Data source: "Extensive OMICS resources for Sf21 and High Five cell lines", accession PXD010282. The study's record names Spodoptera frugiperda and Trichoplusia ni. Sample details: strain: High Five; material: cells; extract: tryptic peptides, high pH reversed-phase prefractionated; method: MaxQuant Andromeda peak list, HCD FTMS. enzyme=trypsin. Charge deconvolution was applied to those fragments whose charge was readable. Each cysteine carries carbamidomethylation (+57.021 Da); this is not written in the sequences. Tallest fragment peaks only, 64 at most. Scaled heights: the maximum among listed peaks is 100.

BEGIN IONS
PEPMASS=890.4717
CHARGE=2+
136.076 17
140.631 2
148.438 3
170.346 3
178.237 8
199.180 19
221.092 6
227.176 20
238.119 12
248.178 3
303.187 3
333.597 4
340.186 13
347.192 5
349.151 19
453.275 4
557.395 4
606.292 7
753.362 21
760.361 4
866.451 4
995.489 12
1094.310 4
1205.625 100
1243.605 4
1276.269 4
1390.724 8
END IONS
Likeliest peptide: LLYGQPLEIFCVAEK 0.99
Intensity explained: 79% | Bond coverage: 7 of 14 | Species: Trichoplusia ni | Neutral mass: 1778.929 Da
Assignments:
  136.076 Y immonium
  199.180 a2
  221.092 int. YG
  227.176 b2
  340.186 int. PLE
  347.192 y3
  349.151 int. YGQ
  453.275 int. PLEI
  606.292 y5
  753.362 y6
  866.451 y7
  995.489 y8
  1205.625 y10